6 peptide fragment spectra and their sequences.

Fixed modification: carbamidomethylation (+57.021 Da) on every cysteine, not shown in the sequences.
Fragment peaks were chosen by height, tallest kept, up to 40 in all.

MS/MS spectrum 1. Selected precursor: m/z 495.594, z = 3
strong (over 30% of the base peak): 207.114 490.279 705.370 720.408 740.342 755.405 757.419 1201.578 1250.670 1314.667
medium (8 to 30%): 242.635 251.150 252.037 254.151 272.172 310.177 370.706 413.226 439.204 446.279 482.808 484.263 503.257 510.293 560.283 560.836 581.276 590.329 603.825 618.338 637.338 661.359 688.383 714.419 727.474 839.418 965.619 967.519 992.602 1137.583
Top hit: AVISM(ox)KDVDSIYK (98%)
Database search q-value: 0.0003 | Neutral mass: 1483.760 Da | Residues the ladder does not order: A1-V2, S4-M5, D7-D9, S10-I11, Y12-K13
Matched peaks:
1314.667: y11
1201.578: y10
1250.670: y11-CH4SO
484.263: y8^2
1137.583: y10-CH4SO
839.418: y7
310.177: y2
967.519: y8
510.293: y4

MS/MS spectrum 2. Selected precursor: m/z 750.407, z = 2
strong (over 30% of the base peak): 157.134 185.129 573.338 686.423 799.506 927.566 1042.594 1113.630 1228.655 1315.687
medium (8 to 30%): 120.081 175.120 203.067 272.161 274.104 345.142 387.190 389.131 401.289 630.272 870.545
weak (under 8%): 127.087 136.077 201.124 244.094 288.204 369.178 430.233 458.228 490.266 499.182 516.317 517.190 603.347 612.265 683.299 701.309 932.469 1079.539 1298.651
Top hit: ALSDADGALLGDLLR (99%)
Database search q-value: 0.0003 | Neutral mass: 1498.799 Da | Residues the ladder does not order: A1-L2
Matched peaks:
927.566: y9
1042.594: y10
1315.687: y13
573.338: y5
799.506: y7
686.423: y6
157.134: a2
185.129: b2
1113.630: y11
1228.655: y12
401.289: y3
175.120: y1
870.545: y8
203.067: int. SD
389.131: int. SDAD
274.104: int. SDA
387.190: b4
630.272: b7
272.161: b3
458.228: b5
369.178: b4-H2O
701.309: b8
516.317: y4
612.265: b7-H2O
288.204: y2
683.299: b8-H2O
430.233: a5
201.124: int. LS
244.094: int. ADG

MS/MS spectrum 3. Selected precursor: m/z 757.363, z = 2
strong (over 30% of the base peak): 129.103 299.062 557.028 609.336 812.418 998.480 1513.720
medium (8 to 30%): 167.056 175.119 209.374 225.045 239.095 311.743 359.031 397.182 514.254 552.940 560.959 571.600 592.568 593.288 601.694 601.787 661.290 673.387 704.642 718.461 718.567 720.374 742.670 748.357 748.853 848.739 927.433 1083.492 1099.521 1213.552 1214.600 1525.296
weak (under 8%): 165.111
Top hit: GDKNTADGAAVHAMR (99%)
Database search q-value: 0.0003 | Neutral mass: 1512.711 Da | Residues the ladder does not order: G1-K3, G8-V11, H12-M14
Matched peaks:
1513.720: parent
998.480: y10
812.418: y8
1099.521: y11
927.433: y9
514.254: y4
175.119: y1
748.853: parent-NH3^2
1213.552: y12
661.290: b14-H2O^2
748.357: parent-H2O^2
397.182: b4-H2O

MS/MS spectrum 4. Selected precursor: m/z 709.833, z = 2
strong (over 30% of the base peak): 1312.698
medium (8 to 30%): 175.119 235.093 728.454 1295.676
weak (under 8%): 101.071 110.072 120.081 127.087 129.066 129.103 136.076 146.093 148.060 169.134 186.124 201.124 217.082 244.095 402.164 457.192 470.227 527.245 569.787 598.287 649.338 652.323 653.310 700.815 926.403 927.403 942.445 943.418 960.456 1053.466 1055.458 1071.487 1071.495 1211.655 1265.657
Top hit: QCGKPVSADQISE (90%)
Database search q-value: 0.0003 | Neutral mass: 1417.651 Da | Residues the ladder does not order: Q1-D9
Matched peaks:
235.093: y2
1053.466: b10-H2O
1071.487: b10
527.245: b10-H2O^2
148.060: y1
653.310: b6-NH3
101.071: a1
470.227: int. PVSAD
700.815: parent-H2O^2
598.287: int. PVSADQ
943.418: b9
457.192: b4-NH3
402.164: int. SADQ
927.403: b9-NH3 iso1
217.082: y2-H2O
926.403: b9-NH3
652.323: b6-H2O

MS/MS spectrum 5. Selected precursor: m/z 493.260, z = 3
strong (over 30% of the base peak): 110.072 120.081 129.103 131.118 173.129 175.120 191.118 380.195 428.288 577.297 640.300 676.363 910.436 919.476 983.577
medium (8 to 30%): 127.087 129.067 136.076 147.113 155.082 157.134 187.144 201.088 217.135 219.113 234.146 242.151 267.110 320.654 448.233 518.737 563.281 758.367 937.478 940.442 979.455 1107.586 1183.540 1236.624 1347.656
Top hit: LQEAVNFVHQHR (99%)
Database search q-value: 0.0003 | Neutral mass: 1476.758 Da | Residues the ladder does not order: L1-Q2, A4-V5, N6-F7, H9-H11
Matched peaks:
120.081: immonium F
175.120: y1
577.297: y4
110.072: immonium H
676.363: y5
937.478: y7
1107.586: y9
1236.624: y10
242.151: b2
1347.656: y11-NH3

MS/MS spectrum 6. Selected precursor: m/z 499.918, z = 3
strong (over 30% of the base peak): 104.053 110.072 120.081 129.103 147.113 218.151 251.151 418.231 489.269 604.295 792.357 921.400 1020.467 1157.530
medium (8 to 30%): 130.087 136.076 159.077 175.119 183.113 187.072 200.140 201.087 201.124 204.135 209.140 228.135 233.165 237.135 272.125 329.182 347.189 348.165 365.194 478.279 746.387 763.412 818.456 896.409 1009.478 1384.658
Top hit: LNIHVEGMDAAEAK (99%)
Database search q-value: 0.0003 | Neutral mass: 1496.732 Da | Residues the ladder does not order: none
Matched peaks:
1157.530: y11
604.295: y6
218.151: y2
110.072: immonium H
489.269: y5
1020.467: y10
921.400: y9
129.103: y1-H2O
418.231: y4
792.357: y8
147.113: y1
104.053: immonium M
251.151: int. IH
200.140: a2
347.189: y3
329.182: y3-H2O
365.194: int. NIH
763.412: b7
1384.658: y13
201.124: y2-NH3
478.279: b4
228.135: b2
130.087: y1-NH3
237.135: int. HV
201.087: int. AE
1009.478: b9
746.387: b7-NH3
187.072: int. EG
209.140: int. HV-CO
159.077: int. EG-CO
272.125: int. AAE

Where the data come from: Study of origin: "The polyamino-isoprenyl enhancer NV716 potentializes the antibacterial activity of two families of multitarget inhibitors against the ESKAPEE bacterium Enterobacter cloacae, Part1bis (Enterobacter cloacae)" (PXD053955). The biological source of the sample is Enterobacter cloacae. Peptides were produced with trypsin as the protease. The instrument used was Q Exactive Plus. These are deconvoluted peaks, so an ion of higher charge, the precursor included, can appear at its 1+ m/z.